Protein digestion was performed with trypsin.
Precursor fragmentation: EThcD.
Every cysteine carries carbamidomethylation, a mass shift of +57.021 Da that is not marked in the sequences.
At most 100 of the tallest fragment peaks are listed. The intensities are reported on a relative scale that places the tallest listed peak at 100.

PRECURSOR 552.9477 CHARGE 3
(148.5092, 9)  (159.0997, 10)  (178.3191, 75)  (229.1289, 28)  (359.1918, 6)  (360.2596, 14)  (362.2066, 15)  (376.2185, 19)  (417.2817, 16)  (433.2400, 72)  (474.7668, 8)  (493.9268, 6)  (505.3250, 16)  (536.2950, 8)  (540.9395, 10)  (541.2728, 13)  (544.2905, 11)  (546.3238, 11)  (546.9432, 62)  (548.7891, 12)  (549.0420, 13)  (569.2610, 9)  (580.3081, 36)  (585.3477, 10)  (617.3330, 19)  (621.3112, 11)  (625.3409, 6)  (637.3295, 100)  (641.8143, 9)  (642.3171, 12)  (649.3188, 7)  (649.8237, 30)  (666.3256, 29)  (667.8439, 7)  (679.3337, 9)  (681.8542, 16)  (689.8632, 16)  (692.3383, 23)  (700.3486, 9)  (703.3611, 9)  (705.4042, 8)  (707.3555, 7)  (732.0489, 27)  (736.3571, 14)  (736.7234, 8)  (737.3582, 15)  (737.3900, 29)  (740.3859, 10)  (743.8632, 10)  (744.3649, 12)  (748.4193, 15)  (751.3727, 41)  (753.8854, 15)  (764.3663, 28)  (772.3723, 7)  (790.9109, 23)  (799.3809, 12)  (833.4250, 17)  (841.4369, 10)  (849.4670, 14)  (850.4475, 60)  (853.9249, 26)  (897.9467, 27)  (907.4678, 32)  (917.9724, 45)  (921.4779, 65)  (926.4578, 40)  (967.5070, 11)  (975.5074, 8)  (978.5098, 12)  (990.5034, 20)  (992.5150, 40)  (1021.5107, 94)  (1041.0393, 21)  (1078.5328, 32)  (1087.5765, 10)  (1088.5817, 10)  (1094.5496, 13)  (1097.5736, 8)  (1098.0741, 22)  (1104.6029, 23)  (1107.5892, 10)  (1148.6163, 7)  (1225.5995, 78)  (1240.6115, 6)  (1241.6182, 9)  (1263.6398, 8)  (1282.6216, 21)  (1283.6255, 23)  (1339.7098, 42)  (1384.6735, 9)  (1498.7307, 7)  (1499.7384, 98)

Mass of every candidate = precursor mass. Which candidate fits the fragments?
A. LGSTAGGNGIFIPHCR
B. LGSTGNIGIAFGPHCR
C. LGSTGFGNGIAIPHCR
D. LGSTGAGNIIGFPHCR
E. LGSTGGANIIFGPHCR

LGSTGFGNGIAIPHCR, labeled C.

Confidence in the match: 99%
Labelled peaks: 637.33 = c7 | 1499.74 = c15 | 1021.51 = z9 | 1225.60 = z11 | 433.24 = c5 | 921.48 = c10 | 546.94 = precursor-H2O+++ | 850.45 = z7 | 1339.71 = c14 | 751.37 = c8 | 992.52 = c11 | 580.31 = c6 | 907.47 = z8 | 1078.53 = z10 | 649.82 = y12++ | 666.33 = z5 | 764.37 = z15++ | 692.34 = z13++ | 1283.63 = z12+H | 1282.62 = z12 | 376.22 = c4 | 737.36 = z6 | 736.36 = y6-NH3 | 1094.55 = y10 | 744.36 = y14++ isotope | 642.32 = z12++ isotope | 621.31 = y11++ | 1088.58 = b12 | 159.10 = z1 | 743.86 = y14++ | 641.81 = z12++ | 700.35 = y13++ | 1241.62 = y11 | 569.26 = y4 | 1384.67 = z13+H | 1498.73 = c15-H | 772.37 = y15++ | 359.19 = b4